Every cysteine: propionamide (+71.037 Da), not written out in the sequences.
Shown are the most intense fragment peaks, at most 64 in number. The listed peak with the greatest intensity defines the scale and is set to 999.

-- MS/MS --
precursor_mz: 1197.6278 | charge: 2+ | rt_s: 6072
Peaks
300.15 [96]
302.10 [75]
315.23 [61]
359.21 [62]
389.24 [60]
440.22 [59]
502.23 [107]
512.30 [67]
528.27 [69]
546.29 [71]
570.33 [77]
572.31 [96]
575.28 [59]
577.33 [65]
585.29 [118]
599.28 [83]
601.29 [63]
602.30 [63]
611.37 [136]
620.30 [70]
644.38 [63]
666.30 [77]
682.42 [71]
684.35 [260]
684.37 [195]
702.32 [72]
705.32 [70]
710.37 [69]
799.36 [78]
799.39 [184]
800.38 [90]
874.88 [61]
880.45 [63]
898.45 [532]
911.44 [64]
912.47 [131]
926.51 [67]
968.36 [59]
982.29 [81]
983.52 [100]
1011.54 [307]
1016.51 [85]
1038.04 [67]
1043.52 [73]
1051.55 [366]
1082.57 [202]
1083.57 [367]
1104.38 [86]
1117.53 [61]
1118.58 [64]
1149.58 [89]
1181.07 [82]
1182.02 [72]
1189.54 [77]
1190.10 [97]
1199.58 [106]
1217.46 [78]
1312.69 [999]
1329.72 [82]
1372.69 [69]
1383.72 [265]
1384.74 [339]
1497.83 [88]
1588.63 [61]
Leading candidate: DDAVALVDVIAPPDFVLDSPIGR - 90%
Modifications: none | Elemental formula: C108H172N26O35 | Mass error: -2.8 ppm | Matched intensity: 40% | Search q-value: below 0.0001
Ion assignments: 302.10 -> b3, 572.31 -> int PDFVL, 585.29 -> b6, 684.35 -> b7, 898.45 -> b9, 1011.54 -> b10, 1082.57 -> b11, 1118.58 -> y10, 1312.69 -> y12, 1383.72 -> y13, 1384.74 -> y13 isotope

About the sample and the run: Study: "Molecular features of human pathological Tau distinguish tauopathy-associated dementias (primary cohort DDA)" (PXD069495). The sample under study is from Homo sapiens. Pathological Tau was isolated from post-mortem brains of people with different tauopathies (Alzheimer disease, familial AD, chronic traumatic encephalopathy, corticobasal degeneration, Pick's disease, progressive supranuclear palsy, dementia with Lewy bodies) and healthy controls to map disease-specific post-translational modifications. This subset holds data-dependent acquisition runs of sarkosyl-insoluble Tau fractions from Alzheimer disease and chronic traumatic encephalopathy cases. Sample conditions: material: cerebral cortex; clinical group: chronic traumatic encephalopathy; extract: sarkosyl-insoluble fraction. The proteins were cleaved with trypsin. The peptides were measured on timsTOF Pro.